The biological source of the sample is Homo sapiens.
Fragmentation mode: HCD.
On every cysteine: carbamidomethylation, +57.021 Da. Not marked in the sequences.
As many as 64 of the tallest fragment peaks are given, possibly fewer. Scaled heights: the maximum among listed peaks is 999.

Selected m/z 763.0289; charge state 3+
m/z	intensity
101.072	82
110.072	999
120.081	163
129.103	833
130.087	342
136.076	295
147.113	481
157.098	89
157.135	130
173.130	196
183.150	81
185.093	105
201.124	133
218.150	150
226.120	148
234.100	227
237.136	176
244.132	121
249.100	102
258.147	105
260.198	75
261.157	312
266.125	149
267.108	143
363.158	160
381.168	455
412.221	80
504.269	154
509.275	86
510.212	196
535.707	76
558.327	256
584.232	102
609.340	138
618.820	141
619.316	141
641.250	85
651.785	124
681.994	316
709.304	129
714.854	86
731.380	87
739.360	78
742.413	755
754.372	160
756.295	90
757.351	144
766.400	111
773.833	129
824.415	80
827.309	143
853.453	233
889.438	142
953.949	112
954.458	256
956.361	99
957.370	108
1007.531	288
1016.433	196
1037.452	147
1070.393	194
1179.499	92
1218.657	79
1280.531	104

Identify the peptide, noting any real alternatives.
GWHEMDAENPLHQPSPSLNK (confident, 99%)

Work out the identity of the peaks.
immonium Q = 101.072 | immonium H = 110.072 | y1-H2O = 129.103 | y1-NH3 = 130.087 | y1 = 147.113 | internal PS-CO = 157.098 | internal SL-CO = 173.130 | internal PS = 185.093 | internal SL = 201.124 | internal QP = 226.120 | y2-NH3 = 244.132 | internal HE-H2O = 249.100 | y2 = 261.157 | internal HQ = 266.125 | internal HE = 267.108 | b3-H2O = 363.158 | b3 = 381.168 | internal PSLN = 412.221 | y9²⁺ = 504.269 | b4 = 510.212 | b9²⁺ = 535.707 | y5 = 558.327 | b10²⁺ = 584.232 | y11²⁺ = 609.340 | b5 = 641.250 | y18³⁺ = 681.994 | b12²⁺ = 709.304 | y7 = 742.413 | precursor-NH3³⁺ = 757.351 | y14²⁺ = 766.400 | y16²⁺ = 889.438 | y17²⁺ = 953.949 | b8 = 956.361 | b8 iso1 = 957.370 | y9 = 1007.531 | b11 = 1280.531